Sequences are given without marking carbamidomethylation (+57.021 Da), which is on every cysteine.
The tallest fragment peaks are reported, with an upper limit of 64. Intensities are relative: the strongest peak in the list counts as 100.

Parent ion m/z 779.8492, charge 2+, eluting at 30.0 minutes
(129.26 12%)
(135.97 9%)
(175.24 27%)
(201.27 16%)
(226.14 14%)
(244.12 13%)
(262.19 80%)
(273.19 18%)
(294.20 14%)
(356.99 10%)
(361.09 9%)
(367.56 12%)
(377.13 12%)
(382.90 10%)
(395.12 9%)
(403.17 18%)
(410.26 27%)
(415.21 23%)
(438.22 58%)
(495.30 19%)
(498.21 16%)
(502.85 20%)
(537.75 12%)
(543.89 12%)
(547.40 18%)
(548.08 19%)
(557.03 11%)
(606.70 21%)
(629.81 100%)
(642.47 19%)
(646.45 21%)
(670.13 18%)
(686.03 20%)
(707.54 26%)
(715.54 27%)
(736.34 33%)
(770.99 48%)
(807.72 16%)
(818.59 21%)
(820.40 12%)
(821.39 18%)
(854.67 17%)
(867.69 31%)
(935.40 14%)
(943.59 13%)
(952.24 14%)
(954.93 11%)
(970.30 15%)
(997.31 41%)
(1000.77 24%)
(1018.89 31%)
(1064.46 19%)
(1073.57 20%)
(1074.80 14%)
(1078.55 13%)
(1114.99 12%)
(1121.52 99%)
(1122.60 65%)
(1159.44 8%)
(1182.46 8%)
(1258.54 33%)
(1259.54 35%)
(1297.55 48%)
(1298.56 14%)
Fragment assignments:
y1 175.24
y2-H2O 244.12
y2 262.19
a4 273.19
y3 377.13
a5 410.26
b5 438.22
b6 495.30
y11++ 629.81
y6-H2O 642.47
y14++ 736.34
p-H2O++ 770.99
y7 820.40
y8 935.40
b10 970.30
y9 1064.46
y10 1121.52
y10 isotope 1122.60
b12 1182.46
y11 1258.54
b13 1297.55
b13 isotope 1298.56
Interpretation: SGGVHGEDCAVLDSR (firm, 99%)
Monoisotopic mass: 1557.6842 Da | Explained intensity: 52% | Bonds covered: 10 of 14 | Organism: Danio rerio | Precursor neutral mass: 1557.684 Da

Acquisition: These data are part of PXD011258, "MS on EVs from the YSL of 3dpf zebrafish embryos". The sample material stems from Danio rerio. Sample details: material: extracellular vesicles. Proteins were proteolysed with trypsin. Measured on LTQ Orbitrap (HCD). Fragment masses are of low resolution, good to about 0.5 m/z.